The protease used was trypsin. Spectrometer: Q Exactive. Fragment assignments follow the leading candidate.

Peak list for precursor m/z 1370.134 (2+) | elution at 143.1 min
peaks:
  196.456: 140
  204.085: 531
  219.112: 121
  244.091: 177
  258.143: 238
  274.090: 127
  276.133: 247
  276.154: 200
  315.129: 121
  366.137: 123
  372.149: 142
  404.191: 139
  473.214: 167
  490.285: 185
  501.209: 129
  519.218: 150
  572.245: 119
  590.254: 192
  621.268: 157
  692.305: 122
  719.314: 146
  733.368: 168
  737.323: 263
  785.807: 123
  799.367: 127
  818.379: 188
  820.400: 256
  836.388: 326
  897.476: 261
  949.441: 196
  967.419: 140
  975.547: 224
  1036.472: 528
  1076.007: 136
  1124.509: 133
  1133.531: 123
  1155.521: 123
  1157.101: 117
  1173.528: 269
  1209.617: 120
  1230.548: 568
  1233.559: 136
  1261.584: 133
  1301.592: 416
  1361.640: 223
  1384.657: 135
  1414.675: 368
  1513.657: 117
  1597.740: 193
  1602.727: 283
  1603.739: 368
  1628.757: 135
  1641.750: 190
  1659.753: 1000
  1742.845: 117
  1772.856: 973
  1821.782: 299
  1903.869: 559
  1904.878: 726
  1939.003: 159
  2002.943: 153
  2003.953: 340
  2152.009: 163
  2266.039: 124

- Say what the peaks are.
  276.154: y2, 490.285: y4, 733.368: y7, 820.400: y8, 949.441: y9, 1036.472: y10, 1173.528: y11, 1230.548: y12, 1301.592: y13, 1414.675: y14, 1602.727: y16, 1659.753: y17, 1903.869: y19, 2002.943: y20, 219.112: b2, 276.133: b3, 404.191: b5, 590.254: b7, 737.323: b8, 836.388: b9, 967.419: b10, 258.143: y2-H2O, 1155.521: y11-H2O, 1641.750: y17-H2O, 1124.509: y22-NH3²⁺, 572.245: b7-H2O, 719.314: b8-H2O, 818.379: b9-H2O, 244.091: int GAD, 315.129: int AGAD, 1603.739: y16 M+1, 1904.878: y19 M+1, 2003.953: y20 M+1

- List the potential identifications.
  AFGAGADFVMLGGMLAGHSESGGETIEK
Certainty: high
Other possibilities: none

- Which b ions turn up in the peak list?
  b2, b3, b5, b7, b8, b9 and b10.

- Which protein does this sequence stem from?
  GMP reductase (GMPR2, A0A671UPA9), residues 252 to 279.

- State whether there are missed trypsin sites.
  No missed sites.